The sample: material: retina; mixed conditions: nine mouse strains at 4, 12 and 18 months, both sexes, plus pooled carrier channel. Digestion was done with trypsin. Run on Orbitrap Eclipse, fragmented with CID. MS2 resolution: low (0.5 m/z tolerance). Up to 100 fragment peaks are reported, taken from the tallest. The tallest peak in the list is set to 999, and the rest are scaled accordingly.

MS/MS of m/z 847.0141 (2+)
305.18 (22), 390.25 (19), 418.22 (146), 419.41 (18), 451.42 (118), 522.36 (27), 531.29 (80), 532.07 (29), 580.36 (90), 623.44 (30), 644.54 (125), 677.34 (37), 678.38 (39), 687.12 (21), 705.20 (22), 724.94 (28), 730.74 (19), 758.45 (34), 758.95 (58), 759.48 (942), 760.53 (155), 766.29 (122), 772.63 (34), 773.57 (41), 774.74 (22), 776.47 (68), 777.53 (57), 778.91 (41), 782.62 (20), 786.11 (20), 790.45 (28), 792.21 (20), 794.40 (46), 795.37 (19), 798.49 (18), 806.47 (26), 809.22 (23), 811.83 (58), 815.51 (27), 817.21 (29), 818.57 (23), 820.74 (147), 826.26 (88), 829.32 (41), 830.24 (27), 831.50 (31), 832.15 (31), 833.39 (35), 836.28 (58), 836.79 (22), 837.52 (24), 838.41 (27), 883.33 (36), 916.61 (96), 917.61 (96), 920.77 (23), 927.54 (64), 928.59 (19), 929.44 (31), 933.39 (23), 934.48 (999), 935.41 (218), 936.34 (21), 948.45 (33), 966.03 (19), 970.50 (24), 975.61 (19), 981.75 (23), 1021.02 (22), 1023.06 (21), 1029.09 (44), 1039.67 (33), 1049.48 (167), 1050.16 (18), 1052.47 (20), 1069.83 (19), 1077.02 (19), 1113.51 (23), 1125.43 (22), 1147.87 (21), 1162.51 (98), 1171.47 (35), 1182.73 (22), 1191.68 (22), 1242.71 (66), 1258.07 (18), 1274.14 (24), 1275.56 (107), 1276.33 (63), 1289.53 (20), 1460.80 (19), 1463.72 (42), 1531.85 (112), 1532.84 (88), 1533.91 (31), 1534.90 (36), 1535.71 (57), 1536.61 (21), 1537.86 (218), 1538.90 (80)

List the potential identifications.
  [TMTpro]-LLLDPAWEK[TMTpro] [secure]

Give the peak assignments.
451.42 is y1, 580.36 is y2, 766.29 is y3, 934.48 is y5, 1049.48 is y6, 1162.51 is y7, 1275.56 is y8, 418.22 is b1, 531.29 is b2, 644.54 is b3, 759.48 is b4, 927.54 is b6, 1242.71 is b8, 390.25 is a1, 419.41 is b1 isotope, 760.53 is b4 isotope, 928.59 is b6 isotope, 935.41 is y5 isotope

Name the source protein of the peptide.
Alpha-actinin-1 (Actn1, Q7TPR4), residues 23 to 31 (other genes whose proteins hold it: 3).

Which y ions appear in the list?
y1, y2, y3, y5, y6, y7 and y8.

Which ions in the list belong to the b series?
b1, b2, b3, b4, b6 and b8.

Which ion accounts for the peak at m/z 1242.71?
That's b8 at m/z 1242.71, in other words the first 8 residues (LLLDPAWE), charge 1+.